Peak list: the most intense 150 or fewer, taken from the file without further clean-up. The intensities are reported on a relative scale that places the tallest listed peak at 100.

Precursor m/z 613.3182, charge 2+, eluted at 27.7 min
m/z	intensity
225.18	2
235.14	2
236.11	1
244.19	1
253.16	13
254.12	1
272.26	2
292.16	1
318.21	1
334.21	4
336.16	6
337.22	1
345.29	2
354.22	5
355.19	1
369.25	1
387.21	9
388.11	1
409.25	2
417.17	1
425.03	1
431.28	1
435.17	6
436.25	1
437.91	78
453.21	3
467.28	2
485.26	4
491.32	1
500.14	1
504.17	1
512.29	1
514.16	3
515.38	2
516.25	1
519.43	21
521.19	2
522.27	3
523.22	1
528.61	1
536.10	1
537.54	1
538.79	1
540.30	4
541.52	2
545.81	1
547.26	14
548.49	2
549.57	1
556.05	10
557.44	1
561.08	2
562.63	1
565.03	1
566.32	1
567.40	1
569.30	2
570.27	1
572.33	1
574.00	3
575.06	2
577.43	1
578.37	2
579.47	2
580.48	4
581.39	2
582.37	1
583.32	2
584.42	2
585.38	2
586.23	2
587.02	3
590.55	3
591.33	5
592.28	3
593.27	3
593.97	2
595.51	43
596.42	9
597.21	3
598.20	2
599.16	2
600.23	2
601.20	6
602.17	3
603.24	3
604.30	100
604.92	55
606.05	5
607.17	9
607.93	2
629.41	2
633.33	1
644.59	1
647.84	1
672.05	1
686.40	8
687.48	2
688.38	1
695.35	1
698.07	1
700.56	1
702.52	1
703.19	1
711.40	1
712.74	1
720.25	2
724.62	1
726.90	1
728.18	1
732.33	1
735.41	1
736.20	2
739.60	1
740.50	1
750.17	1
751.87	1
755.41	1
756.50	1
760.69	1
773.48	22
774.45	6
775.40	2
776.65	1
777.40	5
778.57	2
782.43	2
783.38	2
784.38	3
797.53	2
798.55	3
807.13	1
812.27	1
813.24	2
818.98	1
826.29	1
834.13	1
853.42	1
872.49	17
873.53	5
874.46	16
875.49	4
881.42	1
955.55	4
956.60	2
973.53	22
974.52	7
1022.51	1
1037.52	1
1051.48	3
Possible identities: {"DHTVSGNGLGIR": "high, 99%"}
Mods: none
Precursor mass error: +0.6 ppm
Intensity explained: 36%
Bond coverage: 6 of 11
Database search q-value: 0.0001
Source protein: Protein piccolo (Pclo, Q9QYX7)
Order not fixed by the main ion series: G6-I11
Fragment ions: 253.16: b2 | 336.16: b3-18 | 354.22: b3 | 355.19: b3 M+1 | 387.21: y8(2+) | 435.17: b4-18 | 436.25: b4-18 M+1 | 453.21: b4 | 522.27: b5-18 | 540.30: b5 | 556.05: y11(2+) | 569.30: a6 | 604.30: prec-18(2+) | 686.40: y7 | 687.48: y7 M+1 | 773.48: y8 | 774.45: y8 M+1 | 872.49: y9 | 873.53: y9 M+1 | 955.55: y10-18 | 956.60: y10-18 M+1 | 973.53: y10 | 974.52: y10 M+1 | 1051.48: b11

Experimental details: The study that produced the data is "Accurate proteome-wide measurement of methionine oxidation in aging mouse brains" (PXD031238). Sample from Mus musculus. Proteolysis: trypsin. Fragmentation was carried out by CID, with Orbitrap Fusion Lumos as the instrument. Fragments were measured at unit resolution, so match them within 0.5 m/z.